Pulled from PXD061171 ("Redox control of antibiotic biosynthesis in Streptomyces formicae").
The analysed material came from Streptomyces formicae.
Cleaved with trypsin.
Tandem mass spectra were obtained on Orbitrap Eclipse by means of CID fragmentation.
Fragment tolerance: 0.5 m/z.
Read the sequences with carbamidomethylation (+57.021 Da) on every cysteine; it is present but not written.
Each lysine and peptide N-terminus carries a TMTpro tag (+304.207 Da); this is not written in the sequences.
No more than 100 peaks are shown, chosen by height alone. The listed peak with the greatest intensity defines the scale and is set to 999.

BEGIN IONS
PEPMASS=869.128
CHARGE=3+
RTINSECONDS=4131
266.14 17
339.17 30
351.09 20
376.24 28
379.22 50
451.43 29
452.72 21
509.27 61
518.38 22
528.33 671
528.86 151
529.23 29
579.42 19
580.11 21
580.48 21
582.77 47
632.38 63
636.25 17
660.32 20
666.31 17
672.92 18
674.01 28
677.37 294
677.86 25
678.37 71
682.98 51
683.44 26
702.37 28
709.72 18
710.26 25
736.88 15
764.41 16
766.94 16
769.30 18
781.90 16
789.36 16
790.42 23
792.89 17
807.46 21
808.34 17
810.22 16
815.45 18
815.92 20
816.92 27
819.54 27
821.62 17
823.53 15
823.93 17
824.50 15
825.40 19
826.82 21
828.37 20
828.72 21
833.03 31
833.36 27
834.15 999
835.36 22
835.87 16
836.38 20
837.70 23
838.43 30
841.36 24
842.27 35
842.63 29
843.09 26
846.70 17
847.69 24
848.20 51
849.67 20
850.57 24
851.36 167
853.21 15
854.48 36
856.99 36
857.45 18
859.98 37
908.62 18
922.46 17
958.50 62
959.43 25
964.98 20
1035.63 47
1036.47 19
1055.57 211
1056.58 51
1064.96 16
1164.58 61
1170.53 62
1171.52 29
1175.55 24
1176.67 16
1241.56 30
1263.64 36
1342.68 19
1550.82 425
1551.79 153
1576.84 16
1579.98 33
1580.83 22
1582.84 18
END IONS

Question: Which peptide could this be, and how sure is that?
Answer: APYQGTLEVTADPPALPPGGHGR, very strong, 99%

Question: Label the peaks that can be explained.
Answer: 677.37 (y7), 339.17 (y7 2+), 790.42 (y8), 958.50 (y10), 1055.57 (y11), 528.33 (y11 2+), 1170.53 (y12), 1241.56 (y13), 1342.68 (y14), 842.63 (y17 2+), 376.24 (b1), 1035.63 (b7), 1164.58 (b8), 1263.64 (b9), 1550.82 (b12), 964.98 (b16 2+), 660.32 (y7-NH3), 959.43 (y10 M+1), 1036.47 (b7 M+1), 1056.58 (y11 M+1), 1171.52 (y12 M+1), 1551.79 (b12 M+1)

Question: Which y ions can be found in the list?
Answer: y7, y8, y10, y11, y12, y13, y14 and y17.